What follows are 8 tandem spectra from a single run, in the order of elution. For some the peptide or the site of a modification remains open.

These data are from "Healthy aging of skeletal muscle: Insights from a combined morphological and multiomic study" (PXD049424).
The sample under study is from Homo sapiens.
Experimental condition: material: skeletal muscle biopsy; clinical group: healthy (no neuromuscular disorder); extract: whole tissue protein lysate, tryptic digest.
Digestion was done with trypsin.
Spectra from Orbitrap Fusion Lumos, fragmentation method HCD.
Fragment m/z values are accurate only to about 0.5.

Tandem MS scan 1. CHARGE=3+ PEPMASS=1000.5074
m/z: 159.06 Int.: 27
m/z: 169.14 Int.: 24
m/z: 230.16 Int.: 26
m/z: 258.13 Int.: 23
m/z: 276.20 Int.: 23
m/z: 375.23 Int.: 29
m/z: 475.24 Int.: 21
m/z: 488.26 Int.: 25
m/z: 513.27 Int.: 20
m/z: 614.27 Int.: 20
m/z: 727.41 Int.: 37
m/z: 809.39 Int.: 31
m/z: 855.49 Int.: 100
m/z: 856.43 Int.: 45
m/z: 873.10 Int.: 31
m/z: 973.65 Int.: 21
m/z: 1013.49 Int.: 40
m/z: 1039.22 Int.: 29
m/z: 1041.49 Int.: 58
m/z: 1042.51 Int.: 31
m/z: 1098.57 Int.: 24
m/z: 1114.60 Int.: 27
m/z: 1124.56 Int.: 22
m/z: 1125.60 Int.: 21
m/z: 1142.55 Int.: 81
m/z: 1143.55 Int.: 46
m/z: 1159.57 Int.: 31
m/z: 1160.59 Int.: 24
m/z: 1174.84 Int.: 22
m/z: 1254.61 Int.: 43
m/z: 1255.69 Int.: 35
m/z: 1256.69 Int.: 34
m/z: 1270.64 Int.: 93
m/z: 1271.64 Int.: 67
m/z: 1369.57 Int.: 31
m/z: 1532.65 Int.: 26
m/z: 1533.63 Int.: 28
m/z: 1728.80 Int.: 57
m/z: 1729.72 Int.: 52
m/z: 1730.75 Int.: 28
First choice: RNEITLQWTKPVYDGGSMITGYIVEK with an M+1 precursor (60%); RNEITLQ[Deamidated]WTKPVYDGGSMITGYIVEK (20%)
The 1 Da shift has two readings: isotope or deamidation.
Fragment matches (top candidate): imm W at 159.06 | y2-H2O+ at 258.13 | y2+ at 276.20 | y3+ at 375.23 | y4+ at 488.26 | b4+ at 513.27 | b5+ at 614.27 | b6+ at 727.41 | y7+ at 809.39 | b7+ at 855.49 | b7+ iso1 at 856.43 | b14++ at 873.10 | b17++ at 973.65 | a8+ at 1013.49 | b18++ at 1039.22 | b8+ at 1041.49 | b8+ iso1 at 1042.51 | a9+ at 1114.60 | b9-H2O+ at 1124.56 | b9+ at 1142.55 | b9+ iso1 at 1143.55 | b21++ at 1174.84 | y12+ at 1254.61 | y12+ iso1 at 1255.69 | b10+ at 1270.64 | b10+ iso1 at 1271.64 | y13+ at 1369.57 | y14+ at 1532.65 | y14+ iso1 at 1533.63 | y16+ at 1728.80 | y16+ iso1 at 1729.72

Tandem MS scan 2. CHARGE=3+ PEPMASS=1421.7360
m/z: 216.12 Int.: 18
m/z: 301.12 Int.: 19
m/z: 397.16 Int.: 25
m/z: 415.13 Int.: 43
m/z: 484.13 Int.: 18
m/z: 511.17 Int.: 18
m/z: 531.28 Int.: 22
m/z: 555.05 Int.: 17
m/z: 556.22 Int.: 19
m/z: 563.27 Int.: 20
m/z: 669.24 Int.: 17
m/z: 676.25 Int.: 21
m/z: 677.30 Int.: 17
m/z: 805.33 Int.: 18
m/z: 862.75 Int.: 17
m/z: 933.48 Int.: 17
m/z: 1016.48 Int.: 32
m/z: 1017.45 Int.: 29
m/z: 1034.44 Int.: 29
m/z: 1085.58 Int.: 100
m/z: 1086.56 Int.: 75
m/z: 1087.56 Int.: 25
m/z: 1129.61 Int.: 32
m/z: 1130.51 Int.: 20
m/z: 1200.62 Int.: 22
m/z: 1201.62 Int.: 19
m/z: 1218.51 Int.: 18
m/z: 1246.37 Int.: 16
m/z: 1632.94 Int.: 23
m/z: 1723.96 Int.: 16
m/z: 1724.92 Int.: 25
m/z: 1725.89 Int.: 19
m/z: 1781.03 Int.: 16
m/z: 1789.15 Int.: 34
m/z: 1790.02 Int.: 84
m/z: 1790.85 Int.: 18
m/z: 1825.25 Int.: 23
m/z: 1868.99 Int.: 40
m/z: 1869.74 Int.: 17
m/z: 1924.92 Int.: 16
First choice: NTAGAISAPSESTETIIC[Carbamidomethyl]KDEYEAPTIVLDPTIKDGLTIK with an M+1 precursor (60%)
Fragment matches: b2+ at 216.12 | b5-H2O+ at 397.16 | b5+ at 415.13 | b6-NH3+ at 511.17 | y5+ at 531.28 | b8-NH3+ at 669.24 | y16++ at 862.75 | y10+ at 1085.58 | y10+ iso1 at 1086.56 | y11+ at 1200.62 | y11+ iso1 at 1201.62 | y16+ at 1723.96 | y32++ at 1789.15 | y35++ at 1924.92

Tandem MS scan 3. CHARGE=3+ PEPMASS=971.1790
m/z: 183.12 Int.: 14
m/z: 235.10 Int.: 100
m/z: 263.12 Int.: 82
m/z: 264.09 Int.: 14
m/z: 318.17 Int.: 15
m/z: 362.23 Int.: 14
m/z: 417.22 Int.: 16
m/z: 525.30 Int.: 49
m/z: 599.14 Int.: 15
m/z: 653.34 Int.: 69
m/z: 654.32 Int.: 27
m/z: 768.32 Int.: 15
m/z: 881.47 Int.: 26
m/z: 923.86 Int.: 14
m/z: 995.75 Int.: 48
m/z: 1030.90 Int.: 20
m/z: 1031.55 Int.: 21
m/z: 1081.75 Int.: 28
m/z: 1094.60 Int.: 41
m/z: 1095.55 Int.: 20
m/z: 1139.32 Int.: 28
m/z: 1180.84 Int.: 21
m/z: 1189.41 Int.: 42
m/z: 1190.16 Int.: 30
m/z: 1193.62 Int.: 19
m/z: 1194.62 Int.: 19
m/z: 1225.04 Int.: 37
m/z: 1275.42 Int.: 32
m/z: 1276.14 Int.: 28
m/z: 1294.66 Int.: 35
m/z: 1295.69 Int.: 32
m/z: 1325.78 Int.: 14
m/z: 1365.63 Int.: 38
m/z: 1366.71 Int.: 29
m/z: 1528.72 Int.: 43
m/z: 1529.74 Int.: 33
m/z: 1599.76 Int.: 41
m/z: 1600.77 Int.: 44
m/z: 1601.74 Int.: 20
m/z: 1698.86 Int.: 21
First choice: YVVTATN[Deamidated]TAGSFVAYATVNVLDKPGPVR (70%); YVVTATNTAGSFVAYATVN[Deamidated]VLDKPGPVR (10%)
These differ only in where the modification sits.
Fragment matches (top candidate): a2+ at 235.10 | b2+ at 263.12 | b6++ or y6-H2O++ at 318.17 | b3+ at 362.23 | y5+ at 525.30 | y6+ at 653.34 | y6+ iso1 at 654.32 | y7+ at 768.32 | y8+ at 881.47 | y17++ at 923.86 | y19++ at 995.75 | y20++ at 1031.55 | y21++ at 1081.75 | y10+ at 1094.60 | y10+ iso1 at 1095.55 | y22++ at 1139.32 | y23-H2O++ at 1180.84 | y23++ at 1189.41 | y11+ at 1193.62 | y24++ at 1225.04 | y25++ at 1275.42 | y12+ at 1294.66 | y12+ iso1 at 1295.69 | y13+ at 1365.63 | y13+ iso1 at 1366.71 | y14+ at 1528.72 | y14+ iso1 at 1529.74 | y15+ at 1599.76 | y15+ iso1 at 1600.77 | y16+ at 1698.86

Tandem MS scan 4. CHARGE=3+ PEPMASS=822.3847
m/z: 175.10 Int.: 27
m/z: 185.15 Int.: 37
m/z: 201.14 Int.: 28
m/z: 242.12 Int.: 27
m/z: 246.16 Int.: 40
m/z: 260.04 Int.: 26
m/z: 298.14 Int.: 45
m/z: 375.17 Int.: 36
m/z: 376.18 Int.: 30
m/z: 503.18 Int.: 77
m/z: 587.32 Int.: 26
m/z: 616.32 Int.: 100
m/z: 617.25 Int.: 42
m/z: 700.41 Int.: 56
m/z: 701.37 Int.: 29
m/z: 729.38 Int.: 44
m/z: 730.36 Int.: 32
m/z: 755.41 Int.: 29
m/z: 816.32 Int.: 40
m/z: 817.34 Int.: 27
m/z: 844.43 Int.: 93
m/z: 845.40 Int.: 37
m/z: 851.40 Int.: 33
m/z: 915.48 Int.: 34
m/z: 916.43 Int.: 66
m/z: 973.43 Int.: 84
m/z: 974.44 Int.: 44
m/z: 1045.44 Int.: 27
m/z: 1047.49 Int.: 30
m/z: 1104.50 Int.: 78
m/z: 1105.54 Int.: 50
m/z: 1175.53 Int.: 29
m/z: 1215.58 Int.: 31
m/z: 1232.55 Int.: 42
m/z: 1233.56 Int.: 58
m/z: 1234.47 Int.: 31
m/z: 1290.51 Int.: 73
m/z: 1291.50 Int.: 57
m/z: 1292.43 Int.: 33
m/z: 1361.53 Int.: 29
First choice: KLETDISQ[Deamidated]MQGEMEDILQEAR (75%); KLETDISQMQ[Deamidated]GEMEDILQEAR (10%)
These differ only in where the modification sits.
Organism: Homo sapiens
Fragment matches (top candidate): y1+ at 175.10 | b2+ at 242.12 | y2+ at 246.16 | y3+ at 375.17 | y4+ at 503.18 | b5+ at 587.32 | y5+ at 616.32 | b6+ at 700.41 | b6+ iso1 at 701.37 | y6+ at 729.38 | prec-H2O+++ at 816.32 | y7+ at 844.43 | y7+ iso1 at 845.40 | b8+ at 916.43 | y8+ at 973.43 | y8+ iso1 at 974.44 | b9+ at 1047.49 | y9+ at 1104.50 | y9+ iso1 at 1105.54 | b10+ at 1175.53 | b11+ at 1232.55 | y10+ at 1233.56 | y10+ iso1 at 1234.47 | y11+ at 1290.51 | y11+ iso1 at 1291.50 | b12+ at 1361.53

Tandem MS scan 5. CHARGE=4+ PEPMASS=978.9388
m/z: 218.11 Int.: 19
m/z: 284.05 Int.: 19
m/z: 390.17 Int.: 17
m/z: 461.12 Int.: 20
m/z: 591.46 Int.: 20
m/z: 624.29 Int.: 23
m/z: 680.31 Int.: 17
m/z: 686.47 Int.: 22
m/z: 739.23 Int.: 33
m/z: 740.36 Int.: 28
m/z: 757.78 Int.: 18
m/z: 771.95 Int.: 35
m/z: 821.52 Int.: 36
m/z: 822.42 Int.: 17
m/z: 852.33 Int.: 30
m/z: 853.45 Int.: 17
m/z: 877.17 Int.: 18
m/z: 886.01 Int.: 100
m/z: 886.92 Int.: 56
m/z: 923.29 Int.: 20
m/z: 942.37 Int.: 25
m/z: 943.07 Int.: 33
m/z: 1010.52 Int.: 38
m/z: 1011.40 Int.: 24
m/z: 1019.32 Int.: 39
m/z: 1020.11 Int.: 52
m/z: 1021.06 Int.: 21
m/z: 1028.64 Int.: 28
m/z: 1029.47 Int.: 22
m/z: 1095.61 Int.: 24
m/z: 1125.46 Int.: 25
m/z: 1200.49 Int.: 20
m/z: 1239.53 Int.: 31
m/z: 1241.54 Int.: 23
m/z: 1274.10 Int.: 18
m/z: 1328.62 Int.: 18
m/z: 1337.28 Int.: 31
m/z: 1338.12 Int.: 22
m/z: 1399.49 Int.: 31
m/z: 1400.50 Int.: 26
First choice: DDKPVNC[Carbamidomethyl]HQYDGLVELATIC[Carbamidomethyl]ALC[Carbamidomethyl]N[Deamidated]DSALDYNEAK (60%); DDKPVNC[Carbamidomethyl]HQYDGLVELATIC[Carbamidomethyl]ALC[Carbamidomethyl]NDSALDYNEAK with an M+1 precursor (20%)
The 1 Da shift has two readings: isotope or deamidation.
Organism: Homo sapiens
Fragment matches (top candidate): y2+ at 218.11 | y4+ at 461.12 | y5+ at 624.29 | y6+ at 739.23 | y13++ at 757.78 | b13++ at 771.95 | b14++ at 821.52 | y7+ at 852.33 | y7+ iso1 at 853.45 | b15++ at 886.01 | y8+ at 923.29 | b16++ at 942.37 | y9+ at 1010.52 | y9+ iso1 at 1011.40 | b18-H2O++ at 1019.32 | b18++ at 1028.64 | y10+ at 1125.46 | b21++ at 1200.49 | b10-H2O+ at 1239.53 | b23++ at 1337.28 | y12+ at 1400.50

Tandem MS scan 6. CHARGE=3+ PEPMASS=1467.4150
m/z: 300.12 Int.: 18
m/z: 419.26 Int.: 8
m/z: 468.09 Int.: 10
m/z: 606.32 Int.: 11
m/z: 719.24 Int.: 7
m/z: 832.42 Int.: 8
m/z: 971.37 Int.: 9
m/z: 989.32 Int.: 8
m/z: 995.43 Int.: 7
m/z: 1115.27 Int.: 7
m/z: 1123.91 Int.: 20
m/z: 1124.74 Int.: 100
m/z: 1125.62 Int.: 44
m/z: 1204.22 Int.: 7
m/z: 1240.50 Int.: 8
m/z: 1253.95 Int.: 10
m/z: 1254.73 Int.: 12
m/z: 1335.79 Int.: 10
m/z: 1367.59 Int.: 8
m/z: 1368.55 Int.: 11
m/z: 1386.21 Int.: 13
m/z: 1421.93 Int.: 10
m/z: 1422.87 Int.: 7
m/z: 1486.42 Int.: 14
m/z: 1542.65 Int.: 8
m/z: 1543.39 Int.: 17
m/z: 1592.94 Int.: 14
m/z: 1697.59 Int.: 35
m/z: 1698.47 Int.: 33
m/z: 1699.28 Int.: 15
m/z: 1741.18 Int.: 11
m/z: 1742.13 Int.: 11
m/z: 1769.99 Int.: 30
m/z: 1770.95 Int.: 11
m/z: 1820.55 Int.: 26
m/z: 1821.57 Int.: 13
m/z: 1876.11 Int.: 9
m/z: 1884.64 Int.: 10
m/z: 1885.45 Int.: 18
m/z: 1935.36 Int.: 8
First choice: none found

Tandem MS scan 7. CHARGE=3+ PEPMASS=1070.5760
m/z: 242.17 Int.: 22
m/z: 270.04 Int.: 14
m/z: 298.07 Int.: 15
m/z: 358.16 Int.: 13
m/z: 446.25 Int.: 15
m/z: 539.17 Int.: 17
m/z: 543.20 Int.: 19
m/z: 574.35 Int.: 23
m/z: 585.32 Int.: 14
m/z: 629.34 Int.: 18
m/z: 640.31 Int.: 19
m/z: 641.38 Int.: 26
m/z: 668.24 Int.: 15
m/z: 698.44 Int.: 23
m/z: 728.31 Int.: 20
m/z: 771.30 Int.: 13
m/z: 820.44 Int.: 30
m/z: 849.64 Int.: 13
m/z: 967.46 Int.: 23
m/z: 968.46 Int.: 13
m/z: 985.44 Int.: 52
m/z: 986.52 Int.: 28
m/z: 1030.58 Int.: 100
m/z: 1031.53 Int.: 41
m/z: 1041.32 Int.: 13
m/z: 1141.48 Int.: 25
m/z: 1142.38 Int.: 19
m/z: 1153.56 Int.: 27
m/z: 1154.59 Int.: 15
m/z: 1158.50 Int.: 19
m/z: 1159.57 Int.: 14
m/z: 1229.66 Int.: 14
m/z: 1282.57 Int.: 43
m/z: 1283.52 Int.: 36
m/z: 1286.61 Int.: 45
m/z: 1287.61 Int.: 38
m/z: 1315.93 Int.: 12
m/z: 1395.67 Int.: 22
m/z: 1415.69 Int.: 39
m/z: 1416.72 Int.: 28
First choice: LN[Deamidated]SLTVVAGEPAELQASIEGAQPIFVQWLK (85%)
PTMs: deamidation on N2
Theoretical neutral mass: 3208.7020 Da
Matched intensity: 80%
Bonds covered: 14 of 29
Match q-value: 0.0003
Organism: Homo sapiens
Fragment matches: y2-H2O+ at 242.17 | b3-H2O+ at 298.07 | y3+ at 446.25 | y4+ at 574.35 | b6+ at 629.34 | b14++ at 698.44 | b7+ at 728.31 | y6+ at 820.44 | b10-H2O+ at 967.46 | b10+ at 985.44 | b10+ iso1 at 986.52 | y8+ at 1030.58 | y8+ iso1 at 1031.53 | y9-NH3+ at 1141.48 | y9-NH3+ iso1 at 1142.38 | b12+ at 1153.56 | b12+ iso1 at 1154.59 | y9+ at 1158.50 | y9+ iso1 at 1159.57 | y10+ at 1229.66 | b13+ at 1282.57 | b13+ iso1 at 1283.52 | y11+ at 1286.61 | y11+ iso1 at 1287.61 | b14+ at 1395.67 | y12+ at 1415.69 | y12+ iso1 at 1416.72

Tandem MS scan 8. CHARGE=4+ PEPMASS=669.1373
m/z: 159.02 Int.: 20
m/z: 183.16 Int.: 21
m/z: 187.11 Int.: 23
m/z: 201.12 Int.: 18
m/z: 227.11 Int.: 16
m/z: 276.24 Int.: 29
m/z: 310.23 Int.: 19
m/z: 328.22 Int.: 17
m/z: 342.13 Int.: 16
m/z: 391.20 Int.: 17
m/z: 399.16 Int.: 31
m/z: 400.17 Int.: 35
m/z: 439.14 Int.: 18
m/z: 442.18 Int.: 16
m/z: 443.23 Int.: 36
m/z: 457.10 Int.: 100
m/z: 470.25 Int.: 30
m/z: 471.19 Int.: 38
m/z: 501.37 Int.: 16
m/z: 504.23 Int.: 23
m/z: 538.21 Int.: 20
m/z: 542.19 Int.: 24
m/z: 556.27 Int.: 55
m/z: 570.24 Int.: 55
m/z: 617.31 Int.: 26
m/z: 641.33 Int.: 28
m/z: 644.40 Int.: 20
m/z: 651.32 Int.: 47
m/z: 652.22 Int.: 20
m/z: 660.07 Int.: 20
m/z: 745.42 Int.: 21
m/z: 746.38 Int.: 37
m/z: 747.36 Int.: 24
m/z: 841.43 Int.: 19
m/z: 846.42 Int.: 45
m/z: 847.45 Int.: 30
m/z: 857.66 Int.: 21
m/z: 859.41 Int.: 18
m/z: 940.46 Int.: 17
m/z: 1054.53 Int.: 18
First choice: VKLDQAGEVLYQALNAITTAILTVK with an M+1 precursor (90%)
PTMs: none
Theoretical neutral mass: 2671.5160 Da
Matched intensity: 32%
Bonds covered: 7 of 24
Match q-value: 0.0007
Organism: Homo sapiens
Fragment matches: b6++ at 328.22 | b4-NH3+ at 439.14 | y4-H2O+ at 442.18 | y4-NH3+ at 443.23 | b9++ at 471.19 | a5+ or y5-NH3+ at 556.27 | y6+ at 644.40 | y7+ at 745.42 | b8+ at 841.43 | y8+ at 846.42 | y8+ iso1 at 847.45 | b16++ at 857.66 | b9+ at 940.46